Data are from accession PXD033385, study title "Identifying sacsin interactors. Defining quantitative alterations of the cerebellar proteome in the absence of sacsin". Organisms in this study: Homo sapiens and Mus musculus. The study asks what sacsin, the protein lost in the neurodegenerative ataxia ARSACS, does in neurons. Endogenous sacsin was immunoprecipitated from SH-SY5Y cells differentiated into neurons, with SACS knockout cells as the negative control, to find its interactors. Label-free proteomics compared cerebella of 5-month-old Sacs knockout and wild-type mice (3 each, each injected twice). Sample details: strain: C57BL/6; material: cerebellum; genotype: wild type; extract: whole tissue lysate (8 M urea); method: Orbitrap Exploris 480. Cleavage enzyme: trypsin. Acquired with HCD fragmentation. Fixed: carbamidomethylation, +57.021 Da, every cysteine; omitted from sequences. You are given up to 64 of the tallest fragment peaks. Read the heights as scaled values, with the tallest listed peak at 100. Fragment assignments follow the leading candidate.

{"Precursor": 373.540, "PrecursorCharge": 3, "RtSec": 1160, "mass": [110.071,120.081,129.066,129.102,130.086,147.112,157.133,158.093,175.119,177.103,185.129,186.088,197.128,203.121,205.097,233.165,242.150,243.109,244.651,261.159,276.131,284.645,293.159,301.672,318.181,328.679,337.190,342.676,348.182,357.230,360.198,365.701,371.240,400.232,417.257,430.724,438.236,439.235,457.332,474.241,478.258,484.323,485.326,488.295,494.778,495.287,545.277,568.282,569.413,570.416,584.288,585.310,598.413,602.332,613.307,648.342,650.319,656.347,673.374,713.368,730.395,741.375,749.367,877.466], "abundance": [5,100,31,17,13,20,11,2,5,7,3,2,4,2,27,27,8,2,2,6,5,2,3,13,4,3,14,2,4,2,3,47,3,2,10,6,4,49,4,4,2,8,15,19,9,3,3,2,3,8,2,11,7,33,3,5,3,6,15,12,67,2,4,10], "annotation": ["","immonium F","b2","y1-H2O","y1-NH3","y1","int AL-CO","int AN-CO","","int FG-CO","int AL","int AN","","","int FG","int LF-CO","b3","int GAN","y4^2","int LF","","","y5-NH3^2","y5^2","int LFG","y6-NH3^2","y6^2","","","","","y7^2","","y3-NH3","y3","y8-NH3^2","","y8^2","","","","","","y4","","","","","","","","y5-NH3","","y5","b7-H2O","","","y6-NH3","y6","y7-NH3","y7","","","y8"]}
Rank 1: GALFGANANRK
P(correct): 0.99
Next best: n/a
Elemental formula: C48H79N17O14 | Calculated mass: 1117.5992 Da | Share of listed intensity explained: 83% | Backbone bonds with an ion: 8 of 10